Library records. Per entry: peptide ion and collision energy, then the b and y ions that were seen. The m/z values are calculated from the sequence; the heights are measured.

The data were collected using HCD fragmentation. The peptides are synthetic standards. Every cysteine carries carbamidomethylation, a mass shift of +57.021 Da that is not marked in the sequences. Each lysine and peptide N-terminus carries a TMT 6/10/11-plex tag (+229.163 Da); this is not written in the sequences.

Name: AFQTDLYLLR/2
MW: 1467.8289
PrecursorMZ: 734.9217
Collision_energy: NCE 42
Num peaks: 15
175.119 70 y1
288.203 10 y2
301.207 40 b1
401.287 7 y3
448.276 22 b2
564.350 8 y4
576.334 21 b3
677.434 62 y5
792.409 100 b5
893.509 5 y7
905.493 35 b6
1021.568 5 y8
1068.556 14 b7
1168.636 8 y9
1181.640 2 b8

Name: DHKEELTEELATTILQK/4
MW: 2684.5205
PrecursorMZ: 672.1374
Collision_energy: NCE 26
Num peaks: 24
252.671 7 y2^2
309.213 17 y3^2
365.755 3 y4^2
376.276 52 y1
416.279 2 y5^2
504.334 99 y2
523.944 30 b9^3
561.638 45 b10^3
585.317 50 b11^3
605.845 2 b6^2
617.418 100 y3
619.000 10 b12^3
656.369 3 b7^2
720.890 5 b8^2
730.502 17 y4
785.412 33 b9^2
831.550 9 y5
841.954 30 b10^2
877.472 43 b11^2
927.996 16 b12^2
932.598 5 y6
978.520 20 b13^2
1035.062 6 b14^2
1091.604 5 b15^2

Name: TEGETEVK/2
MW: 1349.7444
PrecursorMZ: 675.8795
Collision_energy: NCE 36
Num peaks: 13
331.218 43 b1
376.276 100 y1
460.260 49 b2
475.344 73 y2
517.282 14 b3
604.387 35 y3
646.325 66 b4
705.434 55 y4
747.372 13 b5
876.415 85 b6
891.498 61 y6
975.483 76 b7
1020.541 49 y7

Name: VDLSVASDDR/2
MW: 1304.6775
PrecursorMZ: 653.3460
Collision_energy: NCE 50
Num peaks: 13
175.119 100 y1
290.146 76 y2
329.239 15 b1
405.173 3 y3
444.266 65 b2
492.205 2 y4
557.350 16 b3
563.242 2 y5
644.382 22 b4
662.310 1 y6
743.450 3 b5
749.342 1 y7
862.427 4 y8

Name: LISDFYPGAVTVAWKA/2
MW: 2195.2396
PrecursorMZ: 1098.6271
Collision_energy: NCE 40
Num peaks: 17
343.254 69 b1
447.313 23 y2
456.338 29 b2
543.370 10 b3
633.392 24 y3
658.397 100 b4
704.429 19 y4
803.498 5 y5
805.466 36 b5
904.545 7 y6
968.529 24 b6
1003.614 2 y7
1122.603 3 b8
1131.672 1 y9
1193.640 4 b9
1228.725 7 y10
1292.709 2 b10